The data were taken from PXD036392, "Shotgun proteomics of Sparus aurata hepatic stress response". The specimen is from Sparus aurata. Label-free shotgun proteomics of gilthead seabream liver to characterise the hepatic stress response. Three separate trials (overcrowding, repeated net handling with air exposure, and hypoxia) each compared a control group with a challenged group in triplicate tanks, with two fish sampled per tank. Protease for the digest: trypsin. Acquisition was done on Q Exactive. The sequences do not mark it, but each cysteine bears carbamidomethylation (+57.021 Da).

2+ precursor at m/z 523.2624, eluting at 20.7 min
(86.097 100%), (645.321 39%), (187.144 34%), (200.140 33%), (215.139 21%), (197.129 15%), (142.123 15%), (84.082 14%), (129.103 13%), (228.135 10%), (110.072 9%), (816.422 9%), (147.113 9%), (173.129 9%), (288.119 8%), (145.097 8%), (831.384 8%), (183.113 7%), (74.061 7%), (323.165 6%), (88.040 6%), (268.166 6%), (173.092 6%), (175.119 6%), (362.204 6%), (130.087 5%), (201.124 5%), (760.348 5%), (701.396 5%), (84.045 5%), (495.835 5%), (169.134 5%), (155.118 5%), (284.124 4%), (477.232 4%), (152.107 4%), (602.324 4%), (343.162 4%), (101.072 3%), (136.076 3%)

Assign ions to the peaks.
74.061 T immonium
84.082 K-17 immonium
86.097 L/I immonium
88.040 D immonium
129.103 y1-18
130.087 y1-17
145.097 internal TA-28
147.113 y1
173.092 internal TA
187.144 a2
197.129 b2-18
215.139 b2
268.166 b3-18
284.124 internal ADP
288.119 internal TAD
323.165 y6^2
362.204 y3
477.232 y4
645.321 y6
760.348 y7
831.384 y8

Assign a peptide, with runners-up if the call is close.
- ITADPADNTK, 99%

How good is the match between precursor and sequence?
The m/z calculates to 523.2617, so the error is +1.4 ppm.

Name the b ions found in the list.
b2.